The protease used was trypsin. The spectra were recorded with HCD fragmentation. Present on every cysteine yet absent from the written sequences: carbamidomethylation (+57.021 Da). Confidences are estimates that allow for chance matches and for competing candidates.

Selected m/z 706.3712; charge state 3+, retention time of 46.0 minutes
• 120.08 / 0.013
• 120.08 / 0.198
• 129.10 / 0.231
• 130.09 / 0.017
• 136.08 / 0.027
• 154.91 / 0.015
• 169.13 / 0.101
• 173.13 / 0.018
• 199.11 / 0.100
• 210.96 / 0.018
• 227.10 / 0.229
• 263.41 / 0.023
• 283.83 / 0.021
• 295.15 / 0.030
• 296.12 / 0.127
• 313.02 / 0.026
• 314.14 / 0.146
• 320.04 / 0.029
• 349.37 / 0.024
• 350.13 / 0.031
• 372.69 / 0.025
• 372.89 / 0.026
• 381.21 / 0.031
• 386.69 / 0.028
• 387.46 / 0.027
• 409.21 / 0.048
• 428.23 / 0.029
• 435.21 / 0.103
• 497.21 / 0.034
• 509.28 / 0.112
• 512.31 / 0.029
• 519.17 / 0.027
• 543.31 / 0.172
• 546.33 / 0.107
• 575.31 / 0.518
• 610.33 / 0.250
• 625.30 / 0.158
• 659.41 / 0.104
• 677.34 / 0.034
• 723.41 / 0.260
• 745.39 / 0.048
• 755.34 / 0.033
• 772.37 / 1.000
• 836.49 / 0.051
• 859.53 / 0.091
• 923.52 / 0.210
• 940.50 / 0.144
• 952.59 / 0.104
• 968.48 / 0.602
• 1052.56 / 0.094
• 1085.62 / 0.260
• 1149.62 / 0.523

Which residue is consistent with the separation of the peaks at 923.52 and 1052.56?
The peaks are 129.04 apart, matching glutamate (E) with residue mass 129.04.

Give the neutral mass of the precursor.
2116.092 Da, which is the difference m/z − 1.00728 multiplied by 3.

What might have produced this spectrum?
KYGEFFPVPESILTSM(ox)KK - almost certain

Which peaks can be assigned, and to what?
Imm-F (120.08), y1-H2O (129.10), y1-NH3 (130.09), Imm-Y (136.08), internal PE-CO (199.11), internal PE (227.10), internal PES-H2O (296.12), internal PES (314.14), internal YGE (350.13), b6^2 (386.69), b7^2 (435.21), y4 (509.28), y10-CH4SO^2 (543.31), y5-CH4SO (546.33), y10^2 (575.31), y5 (610.33), b5 (625.30), y6-CH4SO (659.41), y6 (723.41), b13-H2O^2 (745.39), b6-NH3 (755.34), b6 (772.37), y7 (836.49), y8 (923.52), a8 (940.50), b8 (968.48), y9 (1052.56), y10-CH4SO (1085.62), y10 (1149.62)

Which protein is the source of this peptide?
Tryptophan--tRNA ligase, mitochondrial (WARS2, Q9UGM6), residues 199 to 216.

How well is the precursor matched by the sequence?
Theoretical m/z 706.3711; mass error +0.1 ppm.

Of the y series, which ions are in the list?
y4, y5, y6, y7, y8, y9 and y10.

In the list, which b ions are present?
b5, b6, b7 and b8.